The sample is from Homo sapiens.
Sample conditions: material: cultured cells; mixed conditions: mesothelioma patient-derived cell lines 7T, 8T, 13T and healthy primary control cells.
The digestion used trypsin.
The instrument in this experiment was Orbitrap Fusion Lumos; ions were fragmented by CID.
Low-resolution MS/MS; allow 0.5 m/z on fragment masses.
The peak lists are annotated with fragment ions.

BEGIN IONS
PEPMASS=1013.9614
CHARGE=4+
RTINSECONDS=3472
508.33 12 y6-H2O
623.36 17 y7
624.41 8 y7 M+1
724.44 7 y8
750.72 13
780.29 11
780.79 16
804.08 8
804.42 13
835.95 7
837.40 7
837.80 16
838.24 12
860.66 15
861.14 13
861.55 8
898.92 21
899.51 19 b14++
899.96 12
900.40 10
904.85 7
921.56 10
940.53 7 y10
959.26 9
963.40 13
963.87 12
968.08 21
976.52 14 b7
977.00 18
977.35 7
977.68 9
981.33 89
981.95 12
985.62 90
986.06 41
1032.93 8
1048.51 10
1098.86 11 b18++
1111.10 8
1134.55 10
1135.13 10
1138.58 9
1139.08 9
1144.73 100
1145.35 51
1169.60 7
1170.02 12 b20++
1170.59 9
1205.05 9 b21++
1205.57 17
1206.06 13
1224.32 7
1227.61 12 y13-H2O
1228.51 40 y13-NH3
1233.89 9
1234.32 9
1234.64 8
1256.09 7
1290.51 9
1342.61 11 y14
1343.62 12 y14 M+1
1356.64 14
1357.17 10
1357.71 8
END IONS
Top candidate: (+304.21)-NAGNAEDPHTETQQPEATAAATSNPSSMTDTPGNPAAP
Confidence in the match: 0.90
Elemental formula: C159[13C]7H259N47[15N]2O67S
Calculated monoisotopic mass: 4051.8262 Da
Matched intensity: 18%
Cleavages seen: 9 of 37
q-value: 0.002
Organism: Homo sapiens
Stretches of unproven order: N1-D7, P8-Q14, P15-T18, T22-N24, P25-M28, T29-D30, P32-P38